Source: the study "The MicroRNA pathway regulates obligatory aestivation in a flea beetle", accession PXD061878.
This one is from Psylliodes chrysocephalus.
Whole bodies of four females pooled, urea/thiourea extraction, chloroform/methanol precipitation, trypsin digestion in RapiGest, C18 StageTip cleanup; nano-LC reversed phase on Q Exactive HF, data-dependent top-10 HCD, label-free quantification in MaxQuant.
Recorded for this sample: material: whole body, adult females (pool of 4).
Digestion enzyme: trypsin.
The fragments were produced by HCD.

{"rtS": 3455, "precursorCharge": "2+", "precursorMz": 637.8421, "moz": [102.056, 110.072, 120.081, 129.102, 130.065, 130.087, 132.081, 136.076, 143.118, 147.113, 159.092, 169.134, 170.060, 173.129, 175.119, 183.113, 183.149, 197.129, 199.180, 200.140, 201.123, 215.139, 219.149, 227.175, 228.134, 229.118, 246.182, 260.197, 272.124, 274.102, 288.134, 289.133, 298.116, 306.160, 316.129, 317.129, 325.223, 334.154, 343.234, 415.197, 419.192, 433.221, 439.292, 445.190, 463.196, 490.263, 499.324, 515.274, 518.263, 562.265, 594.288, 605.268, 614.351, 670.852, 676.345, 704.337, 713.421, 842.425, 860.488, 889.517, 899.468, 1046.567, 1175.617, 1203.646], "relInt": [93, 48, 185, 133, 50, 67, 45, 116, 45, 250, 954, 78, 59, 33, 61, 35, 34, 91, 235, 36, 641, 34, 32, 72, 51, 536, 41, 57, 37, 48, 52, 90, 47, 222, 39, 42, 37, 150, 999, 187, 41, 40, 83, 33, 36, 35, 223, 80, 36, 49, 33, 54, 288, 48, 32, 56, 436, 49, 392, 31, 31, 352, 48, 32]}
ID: VEWFVN[Deamidated]GVPVK, 0.99
Mods: deamidation on N6
Molecular formula: C62H91N13O16
Calculated monoisotopic mass: 1273.6707 Da
Precursor mass error: -0.8 ppm
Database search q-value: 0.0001
Order not fixed by the main ion series: G7-V8
Peak identities:
mz,ion
147.113,y1
246.182,y2
343.234,y3
499.324,y5
614.351,y6
713.421,y7
860.488,y8
1046.567,y9
1175.617,y10
229.118,b2
415.197,b3
562.265,b4
129.102,y1-18
130.087,y1-17
325.223,y3-18
515.274,y9-17(2+)
201.123,a2
169.134,internal-VP-28
197.129,internal-VP
272.124,internal-VN[Deamidated]G
288.134,internal-EW-28
306.160,internal-WF-28
316.129,internal-EW
334.154,internal-WF
419.192,internal-FVN[Deamidated]G
433.221,internal-WFV
445.190,internal-EWF-18
463.196,internal-EWF
102.056,E immonium
120.081,F immonium
159.092,W immonium